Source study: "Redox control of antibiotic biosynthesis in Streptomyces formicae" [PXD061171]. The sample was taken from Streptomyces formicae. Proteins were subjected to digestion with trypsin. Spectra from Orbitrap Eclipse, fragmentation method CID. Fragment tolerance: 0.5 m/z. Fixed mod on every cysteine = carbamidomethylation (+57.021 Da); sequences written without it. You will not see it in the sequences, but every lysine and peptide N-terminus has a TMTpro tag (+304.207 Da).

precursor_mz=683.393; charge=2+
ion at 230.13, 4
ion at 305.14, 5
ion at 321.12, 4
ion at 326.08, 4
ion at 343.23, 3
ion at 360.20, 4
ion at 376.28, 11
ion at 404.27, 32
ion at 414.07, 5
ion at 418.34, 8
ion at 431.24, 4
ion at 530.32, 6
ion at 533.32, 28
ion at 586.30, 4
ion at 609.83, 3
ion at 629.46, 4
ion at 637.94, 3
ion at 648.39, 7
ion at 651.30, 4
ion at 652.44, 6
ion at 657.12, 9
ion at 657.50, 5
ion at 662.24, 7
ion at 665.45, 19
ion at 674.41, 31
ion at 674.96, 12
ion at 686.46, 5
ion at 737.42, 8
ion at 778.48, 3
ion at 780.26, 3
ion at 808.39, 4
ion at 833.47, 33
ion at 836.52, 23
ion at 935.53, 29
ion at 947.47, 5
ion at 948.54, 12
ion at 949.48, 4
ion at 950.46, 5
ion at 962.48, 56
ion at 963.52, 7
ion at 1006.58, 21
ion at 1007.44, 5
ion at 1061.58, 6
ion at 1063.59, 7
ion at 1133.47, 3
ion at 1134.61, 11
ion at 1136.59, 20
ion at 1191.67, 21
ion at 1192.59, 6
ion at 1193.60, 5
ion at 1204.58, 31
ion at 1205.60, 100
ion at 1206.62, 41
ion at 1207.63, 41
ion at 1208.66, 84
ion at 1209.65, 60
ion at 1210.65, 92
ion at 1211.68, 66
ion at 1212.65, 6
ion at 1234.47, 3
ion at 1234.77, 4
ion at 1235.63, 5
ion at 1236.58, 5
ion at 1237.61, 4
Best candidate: VEFGVVAGQR
Estimated probability: 99%
Not ruled out: none
Molecular formula: C55[13C]7H101N15[15N]2O17
Monoisotopic mass: 1364.7737 Da
Explained intensity: 33%
Bond coverage: 9 of 9
Measured neutral mass: 1364.771 Da
Order taken from the database: none
Fragment ions: 360.20 -> y3; 431.24 -> y4; 530.32 -> y5; 629.46 -> y6; 686.46 -> y7; 833.47 -> y8; 962.48 -> y9; 404.27 -> b1; 533.32 -> b2; 737.42 -> b4; 836.52 -> b5; 935.53 -> b6; 1006.58 -> b7; 1063.59 -> b8; 1191.67 -> b9; 343.23 -> y3-NH3; 376.28 -> a1; 652.44 -> a3; 674.41 -> prec-H2O 2+; 963.52 -> y9 iso1; 1007.44 -> b7 iso1; 1192.59 -> b9 iso1